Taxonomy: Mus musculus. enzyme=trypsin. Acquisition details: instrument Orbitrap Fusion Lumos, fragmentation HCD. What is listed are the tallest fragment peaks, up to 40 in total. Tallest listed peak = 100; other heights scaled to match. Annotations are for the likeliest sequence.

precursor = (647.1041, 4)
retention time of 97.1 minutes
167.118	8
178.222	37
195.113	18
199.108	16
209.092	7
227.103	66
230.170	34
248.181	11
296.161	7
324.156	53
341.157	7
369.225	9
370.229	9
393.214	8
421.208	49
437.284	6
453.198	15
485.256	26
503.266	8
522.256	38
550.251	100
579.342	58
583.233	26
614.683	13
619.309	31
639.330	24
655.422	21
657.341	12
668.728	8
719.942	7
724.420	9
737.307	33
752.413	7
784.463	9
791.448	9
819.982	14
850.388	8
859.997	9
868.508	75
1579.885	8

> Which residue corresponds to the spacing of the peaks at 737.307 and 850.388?
Spacing 113.081 -> leucine or isoleucine (L/I), residue mass 113.084.

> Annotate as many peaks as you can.
* 230.170 = cleaved tag
* 369.225 = y3
* 370.229 = b2-98
* 437.284 = y7^3
* 485.256 = b3-98
* 579.342 = y11^3
* 583.233 = b3
* 639.330 = b5-98
* 655.422 = y7^2
* 719.942 = y8^2
* 737.307 = b5
* 752.413 = b6-98
* 784.463 = y9^2
* 819.982 = y10^2
* 850.388 = b6
* 859.997 = y11-17^2
* 868.508 = y11^2

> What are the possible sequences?
[TMT6plex]-AS[Phospho]DPGLPAEEPK[TMT6plex]EK[TMT6plex]PPR
Assignment confidence: confident, 99%